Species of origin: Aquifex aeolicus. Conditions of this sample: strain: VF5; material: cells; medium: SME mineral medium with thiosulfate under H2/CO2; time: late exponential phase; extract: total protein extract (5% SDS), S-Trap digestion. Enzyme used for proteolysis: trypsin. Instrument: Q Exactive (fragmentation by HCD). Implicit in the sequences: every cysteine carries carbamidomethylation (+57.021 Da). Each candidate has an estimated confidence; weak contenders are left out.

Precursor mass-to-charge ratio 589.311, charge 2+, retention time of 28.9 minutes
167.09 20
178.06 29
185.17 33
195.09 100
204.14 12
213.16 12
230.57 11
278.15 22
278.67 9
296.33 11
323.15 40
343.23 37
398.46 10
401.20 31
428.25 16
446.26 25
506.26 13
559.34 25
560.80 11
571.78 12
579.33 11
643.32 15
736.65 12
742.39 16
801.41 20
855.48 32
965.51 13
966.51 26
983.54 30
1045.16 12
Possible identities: {"GHQIVHEVMK": 0.99}
Modified residues: none
Formula: C51H84N16O14S
Share of listed intensity explained: 58%
Cleavages seen: 7 of 9
Species: Aquifex aeolicus
Neutral mass: 1176.607 Da
Stretches of unproven order: H6-E7, M9-K10
Marked peaks:
| m/z | ion |
|---|---|
| 195.09 | b2 |
| 323.15 | b3 |
| 185.17 | int IV-28 |
| 855.48 | y7 |
| 401.20 | b7^2 |
| 983.54 | y8 |
| 966.51 | y8-17 |
| 278.15 | y2 |
| 167.09 | a2 |
| 742.39 | y6 |
| 643.32 | y5 |
| 213.16 | int IV |
| 560.80 | y9^2 |